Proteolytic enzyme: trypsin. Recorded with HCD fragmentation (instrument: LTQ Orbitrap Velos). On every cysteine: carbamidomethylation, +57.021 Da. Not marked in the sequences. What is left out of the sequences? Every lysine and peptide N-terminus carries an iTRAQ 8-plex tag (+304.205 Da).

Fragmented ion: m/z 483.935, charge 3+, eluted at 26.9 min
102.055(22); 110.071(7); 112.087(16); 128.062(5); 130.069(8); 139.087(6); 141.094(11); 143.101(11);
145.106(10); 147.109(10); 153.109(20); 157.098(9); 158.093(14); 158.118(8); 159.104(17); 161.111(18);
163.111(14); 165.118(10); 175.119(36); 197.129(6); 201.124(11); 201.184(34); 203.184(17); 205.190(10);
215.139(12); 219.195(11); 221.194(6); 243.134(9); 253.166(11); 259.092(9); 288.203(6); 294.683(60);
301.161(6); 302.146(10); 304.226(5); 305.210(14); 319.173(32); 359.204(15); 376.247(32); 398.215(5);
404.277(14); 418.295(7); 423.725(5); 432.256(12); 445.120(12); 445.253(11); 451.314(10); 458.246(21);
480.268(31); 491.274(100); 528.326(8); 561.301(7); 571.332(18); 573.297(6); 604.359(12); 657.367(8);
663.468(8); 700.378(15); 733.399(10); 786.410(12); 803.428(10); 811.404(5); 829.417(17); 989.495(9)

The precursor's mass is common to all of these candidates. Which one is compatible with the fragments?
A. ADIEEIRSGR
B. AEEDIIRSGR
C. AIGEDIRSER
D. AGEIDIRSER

Answer: A (ADIEEIRSGR). b and y ions matched to peaks: 10 for A, 4 for B, 2 for C and 2 for D.

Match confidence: 0.99
Ions assigned: 102.055 (immonium E), 112.087 (immonium R-NH3), 158.093 (y1-NH3), 175.119 (y1), 215.139 (int. IE-CO), 243.134 (int. IE), 259.092 (int. EE), 294.683 (y5²⁺), 301.161 (y3-H2O), 302.146 (y3-NH3), 305.210 (whole tag), 319.173 (y3), 359.204 (y6²⁺), 376.247 (b1), 423.725 (y7²⁺), 458.246 (y4-NH3), 480.268 (y8²⁺), 491.274 (b2), 571.332 (y5-NH3), 604.359 (b3), 700.378 (y6-NH3), 733.399 (b4), 829.417 (y7-NH3)